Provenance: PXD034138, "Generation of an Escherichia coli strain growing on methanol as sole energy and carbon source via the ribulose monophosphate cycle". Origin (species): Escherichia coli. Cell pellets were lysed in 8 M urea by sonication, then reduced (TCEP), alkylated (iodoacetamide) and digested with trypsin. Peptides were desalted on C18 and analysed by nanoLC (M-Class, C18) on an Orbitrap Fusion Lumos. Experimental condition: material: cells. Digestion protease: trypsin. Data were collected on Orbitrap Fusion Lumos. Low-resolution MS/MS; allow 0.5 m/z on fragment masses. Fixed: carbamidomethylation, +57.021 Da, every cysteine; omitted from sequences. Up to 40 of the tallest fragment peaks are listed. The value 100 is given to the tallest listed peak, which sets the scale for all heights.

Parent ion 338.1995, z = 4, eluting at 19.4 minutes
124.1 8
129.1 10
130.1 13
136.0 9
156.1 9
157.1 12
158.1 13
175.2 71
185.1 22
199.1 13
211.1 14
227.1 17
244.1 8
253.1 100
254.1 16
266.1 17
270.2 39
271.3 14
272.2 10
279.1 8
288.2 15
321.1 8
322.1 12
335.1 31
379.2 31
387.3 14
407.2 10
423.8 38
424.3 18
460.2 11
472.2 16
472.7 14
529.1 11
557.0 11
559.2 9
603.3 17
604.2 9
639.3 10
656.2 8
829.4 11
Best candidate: LRHPSRSEVLR (confidence 99%)
Modifications: none
Bonds covered: 8 of 10
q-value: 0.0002
Species: Escherichia coli
Measured neutral mass: 1348.769 Da
Residues the ladder does not order: L1-R2, S5-R6
Explained peaks:
| m/z | ion |
|---|---|
| 157.1 | y1-H2O |
| 158.1 | y1-NH3 |
| 175.2 | y1 |
| 253.1 | b2-NH3 or b4²⁺ |
| 270.2 | b2 |
| 279.1 | b7³⁺ |
| 288.2 | y2 |
| 322.1 | b8³⁺ |
| 379.2 | a3 |
| 387.3 | y3 |
| 407.2 | b3 |
| 423.8 | y7²⁺ |
| 472.2 | y8²⁺ |
| 603.3 | y5 |